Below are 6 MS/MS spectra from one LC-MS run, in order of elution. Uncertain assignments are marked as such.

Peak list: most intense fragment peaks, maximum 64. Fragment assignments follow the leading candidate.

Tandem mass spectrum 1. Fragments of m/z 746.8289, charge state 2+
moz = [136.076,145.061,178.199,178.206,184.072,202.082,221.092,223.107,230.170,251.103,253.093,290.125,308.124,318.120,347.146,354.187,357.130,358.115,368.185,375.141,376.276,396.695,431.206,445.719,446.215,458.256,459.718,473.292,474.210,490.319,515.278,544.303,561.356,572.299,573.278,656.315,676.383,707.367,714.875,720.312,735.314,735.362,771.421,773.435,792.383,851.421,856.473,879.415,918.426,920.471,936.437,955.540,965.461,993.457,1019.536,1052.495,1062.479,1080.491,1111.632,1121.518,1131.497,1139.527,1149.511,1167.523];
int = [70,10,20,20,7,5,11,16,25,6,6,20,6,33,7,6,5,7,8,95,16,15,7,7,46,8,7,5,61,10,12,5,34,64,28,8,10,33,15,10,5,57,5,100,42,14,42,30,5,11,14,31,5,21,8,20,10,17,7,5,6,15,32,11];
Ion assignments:
  458.256 b4
  515.278 b5
  572.299 b6
  735.362 b7
  792.383 b8
  879.415 b9
  936.437 b10
  993.457 b11
  1080.491 b12
  1167.523 b13
  145.061 y2-H2O
  308.124 y3-H2O
  918.426 b10-H2O
  1062.479 b12-H2O
  1149.511 b13-H2O
  544.303 a6
  707.367 a7
  851.421 a9
  965.461 a11
  1052.495 a12
  1139.527 a13
  184.072 int GSG-H2O
  202.082 int GSG
  136.076 imm(Y)
  230.170 intact tag
Peptide call: (+229.16)-GGGGGGYGSGGSSYGS
Confidence: 0.99
Modified residues: a TMT 6/10/11-plex tag on the N-terminus
Elemental formula: C58[13C]4H90N17[15N]O25
Error: +0.2 ppm
Bonds covered: 10 of 15
Source protein: Keratin, type II cytoskeletal 1 (KRT1, P04264)
Cleavage: one end was not made by the enzyme
Order not fixed by the main ion series: G1-G4, Y14-S16

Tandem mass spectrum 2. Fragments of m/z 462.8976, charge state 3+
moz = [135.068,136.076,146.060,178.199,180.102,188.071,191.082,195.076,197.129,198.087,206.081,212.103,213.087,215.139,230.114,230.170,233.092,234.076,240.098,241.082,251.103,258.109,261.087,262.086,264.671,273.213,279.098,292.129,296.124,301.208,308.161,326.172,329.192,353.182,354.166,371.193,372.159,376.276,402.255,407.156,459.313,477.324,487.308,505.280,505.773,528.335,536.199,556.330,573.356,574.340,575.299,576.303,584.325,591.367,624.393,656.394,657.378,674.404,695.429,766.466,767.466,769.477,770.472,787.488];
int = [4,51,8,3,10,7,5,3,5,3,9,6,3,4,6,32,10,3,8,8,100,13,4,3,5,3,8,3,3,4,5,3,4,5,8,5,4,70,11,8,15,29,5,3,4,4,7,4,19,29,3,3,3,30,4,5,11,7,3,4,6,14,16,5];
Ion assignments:
  376.276 y1
  477.324 y2
  591.367 y3
  279.098 b2
  407.156 b3
  536.199 b4
  459.313 y2-H2O
  573.356 y3-H2O
  574.340 y3-NH3
  674.404 y4-CH4SO
  787.488 y5-CH4SO
  261.087 b2-H2O
  251.103 a2
  230.114 int QE-CO
  240.098 int QE-H2O
  258.109 int QE
  262.086 int M(+15.99)N
  292.129 int YQ
  353.182 int QEL-H2O
  371.193 int QEL
  136.076 imm(Y)
  230.170 intact tag
Peptide call: DYQELM(+15.99)NTK(+229.16)
Confidence: 0.99
Modified residues: oxidation on M6 and a TMT 6/10/11-plex tag on K9
Elemental formula: C56[13C]4H96N13[15N]O21S
Error: +0.7 ppm
Bonds covered: 6 of 8
Order not fixed by the main ion series: D1-Y2, L5-M6

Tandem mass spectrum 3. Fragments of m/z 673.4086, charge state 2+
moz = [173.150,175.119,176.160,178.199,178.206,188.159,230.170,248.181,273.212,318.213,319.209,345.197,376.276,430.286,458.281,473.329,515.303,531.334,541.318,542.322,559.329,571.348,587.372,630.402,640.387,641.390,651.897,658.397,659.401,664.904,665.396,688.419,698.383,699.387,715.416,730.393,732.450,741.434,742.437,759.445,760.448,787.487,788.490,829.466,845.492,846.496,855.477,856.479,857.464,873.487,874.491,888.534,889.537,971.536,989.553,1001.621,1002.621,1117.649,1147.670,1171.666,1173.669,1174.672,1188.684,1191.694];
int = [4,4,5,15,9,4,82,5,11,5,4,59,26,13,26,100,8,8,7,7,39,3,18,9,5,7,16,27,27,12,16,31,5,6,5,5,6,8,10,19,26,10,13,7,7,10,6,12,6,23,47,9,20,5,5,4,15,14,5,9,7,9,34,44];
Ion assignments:
  376.276 y1
  473.329 y2
  587.372 y3
  688.419 y4
  787.487 y5
  888.534 y6
  1001.621 y7
  345.197 b1
  458.281 b2
  559.329 b3
  658.397 b4
  759.445 b5
  873.487 b6
  541.318 b3-H2O
  640.387 b4-H2O
  741.434 b5-H2O
  855.477 b6-H2O
  430.286 a2
  531.334 a3
  630.402 a4
  845.492 a6
  230.170 intact tag
Peptide call: (+229.16)-DLTVTNPK(+229.16)
Confidence: 0.99
Modified residues: a TMT 6/10/11-plex tag on the N-terminus and a TMT 6/10/11-plex tag on K8
Elemental formula: C54[13C]8H106N12[15N]2O18
Error: +0.6 ppm
Bonds covered: 7 of 7
Cleavage: one end was not made by the enzyme
Order not fixed by the main ion series: none

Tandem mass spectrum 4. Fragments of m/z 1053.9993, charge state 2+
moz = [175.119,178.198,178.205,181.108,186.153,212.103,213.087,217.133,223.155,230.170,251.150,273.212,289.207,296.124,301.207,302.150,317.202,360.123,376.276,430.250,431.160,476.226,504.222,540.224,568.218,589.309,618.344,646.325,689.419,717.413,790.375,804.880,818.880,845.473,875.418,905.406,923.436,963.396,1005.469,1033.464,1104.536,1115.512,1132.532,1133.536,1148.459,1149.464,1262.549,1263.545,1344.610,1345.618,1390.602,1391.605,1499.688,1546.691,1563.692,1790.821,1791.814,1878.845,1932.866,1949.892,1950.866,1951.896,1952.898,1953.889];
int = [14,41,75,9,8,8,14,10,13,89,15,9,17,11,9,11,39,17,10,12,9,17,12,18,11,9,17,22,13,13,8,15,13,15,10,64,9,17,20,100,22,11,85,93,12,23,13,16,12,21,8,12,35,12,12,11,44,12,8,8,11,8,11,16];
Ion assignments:
  175.119 y1
  963.396 y8
  1262.549 y11
  1390.602 y12
  1546.691 y14
  1790.821 y16
  317.202 b1
  618.344 b4
  717.413 b5
  845.473 b6
  1932.866 b16
  289.207 a1
  689.419 a5
  230.170 intact tag
  1263.545 y11 isotope
  1391.605 y12 isotope
Peptide call: (+229.16)-SPFGVQIGEAC(+57.02)NPN(+0.98)AC(+57.02)R
Confidence: 0.30
Lower-ranked matches: (+229.16)-SPFGVQIGEAC(+57.02)N(+0.98)PNAC(+57.02)R (0.20)

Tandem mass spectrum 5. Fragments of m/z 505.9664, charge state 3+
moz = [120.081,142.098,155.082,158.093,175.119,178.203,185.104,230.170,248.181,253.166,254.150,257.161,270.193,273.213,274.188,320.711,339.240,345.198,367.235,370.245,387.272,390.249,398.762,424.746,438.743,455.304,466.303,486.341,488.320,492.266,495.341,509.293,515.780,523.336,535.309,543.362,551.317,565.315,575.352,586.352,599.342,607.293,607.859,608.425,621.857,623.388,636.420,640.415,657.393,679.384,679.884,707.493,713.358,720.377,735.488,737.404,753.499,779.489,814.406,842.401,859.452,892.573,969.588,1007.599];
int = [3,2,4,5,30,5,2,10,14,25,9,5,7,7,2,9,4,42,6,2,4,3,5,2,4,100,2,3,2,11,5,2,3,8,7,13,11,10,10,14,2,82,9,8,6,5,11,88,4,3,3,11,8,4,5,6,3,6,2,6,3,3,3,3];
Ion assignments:
  175.119 y1
  274.188 y2
  387.272 y3
  486.341 y4
  543.362 y5
  640.415 y6
  320.711 y6^2+
  398.762 y7^2+
  455.304 y8^2+
  586.352 y10^2+
  345.198 b1
  492.266 b2
  607.293 b3
  720.377 b4
  438.743 b5^2+
  515.780 b7^2+
  565.315 b8^2+
  621.857 b9^2+
  158.093 y1-NH3
  257.161 y2-NH3
  370.245 y3-NH3
  623.388 y6-NH3
  779.489 y7-NH3
  390.249 y7-NH3^2+
  892.573 y8-NH3
  1007.599 y9-NH3
  859.452 b5-NH3
  155.082 int PG
  254.150 int PGV
  270.193 int LR
  367.235 int PGVI
  466.303 int PGVIV
  120.081 imm(F)
  230.170 intact tag
Peptide call: (+229.16)-N(+0.98)FDLRPGVIVR
Confidence: 0.99
Modified residues: a TMT 6/10/11-plex tag on the N-terminus and deamidation on N1
Elemental formula: C66[13C]4H115N18[15N]O18
Error: +0.1 ppm
Bonds covered: 10 of 10
Order not fixed by the main ion series: none

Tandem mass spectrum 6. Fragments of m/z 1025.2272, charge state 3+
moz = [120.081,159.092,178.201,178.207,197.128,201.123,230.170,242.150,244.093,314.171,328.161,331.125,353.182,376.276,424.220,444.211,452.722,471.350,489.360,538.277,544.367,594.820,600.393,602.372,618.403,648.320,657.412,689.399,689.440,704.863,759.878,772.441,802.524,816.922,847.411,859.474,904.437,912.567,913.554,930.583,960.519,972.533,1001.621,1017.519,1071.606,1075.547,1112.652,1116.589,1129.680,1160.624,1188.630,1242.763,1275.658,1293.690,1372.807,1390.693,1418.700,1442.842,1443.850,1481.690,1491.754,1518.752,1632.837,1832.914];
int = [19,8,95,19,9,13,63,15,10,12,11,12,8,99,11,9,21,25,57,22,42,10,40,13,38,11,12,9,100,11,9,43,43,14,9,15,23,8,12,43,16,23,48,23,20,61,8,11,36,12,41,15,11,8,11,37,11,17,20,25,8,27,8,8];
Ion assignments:
  376.276 y1
  489.360 y2
  618.403 y3
  689.440 y4
  802.524 y5
  930.583 y6
  1001.621 y7
  1129.680 y8
  1242.763 y9
  1442.842 y11
  471.350 b2
  600.393 b3
  657.412 b4
  772.441 b5
  859.474 b6
  960.519 b7
  1075.547 b8
  538.277 b8^2+
  1188.630 b9
  594.820 b9^2+
  1275.658 b10
  1390.693 b11
  1518.752 b12
  759.878 b12^2+
  912.567 y6-H2O
  913.554 y6-NH3
  1112.652 y8-NH3
  201.123 int LS
  242.150 int QI
  244.093 int DQ
  314.171 int IAE
  328.161 int QAQ
  331.125 int SDQ
  444.211 int LSDQ
  230.170 intact tag
  1443.850 y11 isotope
Peptide call: K(+229.16)LEGDSTDLSDQIAELQAQIAELK(+229.16)
Confidence: 0.99
Modified residues: a TMT 6/10/11-plex tag on K1 and a TMT 6/10/11-plex tag on K24
Elemental formula: C127[13C]8H227N31[15N]2O47
Error: +0.0 ppm
Bonds covered: 21 of 23
Source protein: Myosin-9 (Myh9, Q8VDD5)
Order not fixed by the main ion series: K1-L2, A14-E15

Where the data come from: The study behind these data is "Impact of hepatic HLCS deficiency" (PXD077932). Source organism: Mus musculus. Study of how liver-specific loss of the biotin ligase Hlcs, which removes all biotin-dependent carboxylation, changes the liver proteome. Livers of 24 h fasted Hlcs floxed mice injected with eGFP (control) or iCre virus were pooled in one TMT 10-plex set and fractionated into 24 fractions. Liver lysed in 8 M urea/TEAB, digested with LysC and trypsin, TMT 10-plex labelled, basic pH reverse-phase fractionation into 24 fractions, each run 2 h on Easy nLC 1200 with Orbitrap Fusion Lumos, HCD MS2. Sample conditions: run type: fraction series; material: liver; genotype: Hlcs floxed; time: 24 h fasted; tmt mix: eGFP-injected control and iCre-injected Hlcs liver knockout; fraction: 4. Digestion enzyme: trypsin. MS instrument: Orbitrap Fusion Lumos | fragmentation: HCD.